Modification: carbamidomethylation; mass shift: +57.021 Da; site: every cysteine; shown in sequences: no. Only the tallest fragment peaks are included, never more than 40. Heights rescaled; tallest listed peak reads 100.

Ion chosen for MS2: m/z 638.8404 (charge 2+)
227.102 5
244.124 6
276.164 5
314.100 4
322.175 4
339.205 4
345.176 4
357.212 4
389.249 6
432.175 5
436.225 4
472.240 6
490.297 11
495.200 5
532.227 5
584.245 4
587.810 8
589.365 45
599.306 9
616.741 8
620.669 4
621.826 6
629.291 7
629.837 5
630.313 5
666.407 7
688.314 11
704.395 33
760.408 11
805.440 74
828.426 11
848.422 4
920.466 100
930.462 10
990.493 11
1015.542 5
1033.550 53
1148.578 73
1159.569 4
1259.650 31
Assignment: KDIDTDVTLTR (99%)
PTMs: none
Chemical formula: C53H93N15O21
Error: -0.6 ppm
Explained intensity: 71%
Bond coverage: 9 of 10
Stretches of unproven order: T10-R11
Peak annotations:
- y2, 276.164
- y3, 389.249
- y4, 490.297
- y5, 589.365
- y6, 704.395
- y7, 805.440
- y8, 920.466
- y9, 1033.550
- y10, 1148.578
- b3, 357.212
- b4, 472.240
- b6, 688.314
- y9-H2O, 1015.542
- b2-NH3, 227.102
- b3-H2O, 339.205
- p-H2O(2+), 629.837

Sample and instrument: Proteins were subjected to digestion with trypsin. The instrument in this experiment was timsTOF Pro.